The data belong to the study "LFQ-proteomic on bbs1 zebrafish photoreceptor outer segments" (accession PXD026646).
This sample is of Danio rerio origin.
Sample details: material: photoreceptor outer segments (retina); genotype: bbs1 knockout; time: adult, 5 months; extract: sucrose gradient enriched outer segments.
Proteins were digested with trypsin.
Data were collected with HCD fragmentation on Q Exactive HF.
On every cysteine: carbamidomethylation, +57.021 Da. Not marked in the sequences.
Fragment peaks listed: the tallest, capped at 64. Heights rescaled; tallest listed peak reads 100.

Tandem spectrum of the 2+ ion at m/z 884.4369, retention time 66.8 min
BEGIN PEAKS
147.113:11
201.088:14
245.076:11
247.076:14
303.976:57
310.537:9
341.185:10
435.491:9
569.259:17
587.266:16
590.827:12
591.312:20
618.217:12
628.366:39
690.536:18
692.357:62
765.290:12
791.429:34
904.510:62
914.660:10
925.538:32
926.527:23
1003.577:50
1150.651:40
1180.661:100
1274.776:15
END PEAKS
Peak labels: {"147.113": "y1", "245.076": "DE internal", "247.076": "b2", "591.312": "y6", "618.217": "b5", "692.357": "y7", "765.290": "b6", "791.429": "y8", "904.510": "y9", "1003.577": "y10", "1150.651": "y11"}
Candidate: MDENQFVLVTSTNAAK
ID confidence: 99%
Formula: C75H122N20O27S; Mass error: +4.7 ppm; Bonds covered: 8 of 15; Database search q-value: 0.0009; Residues the ladder does not order: M1-D2, E3-Q5, S11-A15